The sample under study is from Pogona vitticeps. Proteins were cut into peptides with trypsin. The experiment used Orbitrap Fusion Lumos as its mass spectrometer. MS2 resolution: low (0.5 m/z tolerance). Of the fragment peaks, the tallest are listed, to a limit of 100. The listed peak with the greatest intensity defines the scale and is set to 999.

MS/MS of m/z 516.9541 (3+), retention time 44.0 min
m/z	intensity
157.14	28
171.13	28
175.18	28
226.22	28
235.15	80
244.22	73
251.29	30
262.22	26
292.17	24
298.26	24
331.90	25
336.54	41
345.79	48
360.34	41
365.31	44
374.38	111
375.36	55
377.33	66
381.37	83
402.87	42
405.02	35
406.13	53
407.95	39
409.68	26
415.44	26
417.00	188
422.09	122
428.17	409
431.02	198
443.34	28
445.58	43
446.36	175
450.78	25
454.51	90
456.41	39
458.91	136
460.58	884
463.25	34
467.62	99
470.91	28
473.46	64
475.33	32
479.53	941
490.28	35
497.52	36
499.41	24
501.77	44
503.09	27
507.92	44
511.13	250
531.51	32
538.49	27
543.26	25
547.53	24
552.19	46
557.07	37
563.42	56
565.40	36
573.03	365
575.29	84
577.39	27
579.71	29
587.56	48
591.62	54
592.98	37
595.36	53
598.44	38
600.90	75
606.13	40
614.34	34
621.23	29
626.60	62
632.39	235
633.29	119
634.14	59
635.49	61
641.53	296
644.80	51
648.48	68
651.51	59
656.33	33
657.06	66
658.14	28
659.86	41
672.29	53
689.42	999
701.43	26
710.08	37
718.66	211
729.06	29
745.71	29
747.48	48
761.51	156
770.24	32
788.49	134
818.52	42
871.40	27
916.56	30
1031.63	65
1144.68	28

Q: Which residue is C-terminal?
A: Arginine (R)

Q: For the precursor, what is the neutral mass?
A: Multiplying (m/z − 1.00728) by 3 gives a neutral mass of 1547.840 Da.

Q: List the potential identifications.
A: LGPHLDKVGGEALSR
P(correct): 99%
Other contenders: none found

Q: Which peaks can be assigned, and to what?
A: 175.18 = y1+ +R | 262.22 = y2+ +S | 446.36 = y4+ +AL | 575.29 = y5+ +E | 632.39 = y6+ +G | 689.42 = y7+ +G | 788.49 = y8+ +V | 916.56 = y9+ +K | 458.91 = y9++ | 1031.63 = y10+ +D | 1144.68 = y11+ +L | 573.03 = y11++ | 641.53 = y12++ +H | 428.17 = y12+++ | 460.58 = y13+++ +P | 718.66 = y14++ +G | 479.53 = y14+++ | 171.13 = b2+ +LG | 761.51 = b7+ | 381.37 = b7++ | 431.02 = b8++ +V | 157.14 = y1-H2O+ | 244.22 = y2-H2O+ | 614.34 = y6-H2O+ | 422.09 = b8-H2O++ or y12-H2O+++ | 511.13 = precursor-H2O+++

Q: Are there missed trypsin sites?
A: The enzyme failed to cut after K7, giving a count of 1.